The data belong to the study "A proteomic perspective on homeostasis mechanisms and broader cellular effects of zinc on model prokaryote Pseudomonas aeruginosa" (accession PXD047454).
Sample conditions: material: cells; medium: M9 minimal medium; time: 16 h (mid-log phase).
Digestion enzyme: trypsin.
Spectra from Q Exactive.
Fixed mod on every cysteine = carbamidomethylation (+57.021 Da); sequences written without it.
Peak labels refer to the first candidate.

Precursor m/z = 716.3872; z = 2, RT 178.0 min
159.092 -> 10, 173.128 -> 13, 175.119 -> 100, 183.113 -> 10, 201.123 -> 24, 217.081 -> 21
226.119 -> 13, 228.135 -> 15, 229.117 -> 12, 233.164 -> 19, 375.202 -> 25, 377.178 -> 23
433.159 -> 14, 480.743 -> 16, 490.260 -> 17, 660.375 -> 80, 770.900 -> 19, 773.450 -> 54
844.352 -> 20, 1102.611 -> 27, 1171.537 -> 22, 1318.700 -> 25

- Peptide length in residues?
  Residue count: 13.

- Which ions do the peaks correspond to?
  - 175.119: y1
- 377.178: y3
- 490.260: y4
- 773.450: y7
- 1102.611: y10
- 201.123: b2
- 183.113: b2-18
- 173.128: a2
- 217.081: SE internal
- 433.159: SESE internal

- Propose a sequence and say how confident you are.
  ISESELIGLLSDR
Confidence: very strong, 99%

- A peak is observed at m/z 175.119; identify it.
  The annotation at m/z 175.119 is y1, which stands for the last residue (R), charge 1+.

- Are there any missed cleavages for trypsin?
  Missed sites: 0.

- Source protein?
  Two-component response regulator RocA1 (rocA1, Q9HX68), residues 139 to 151.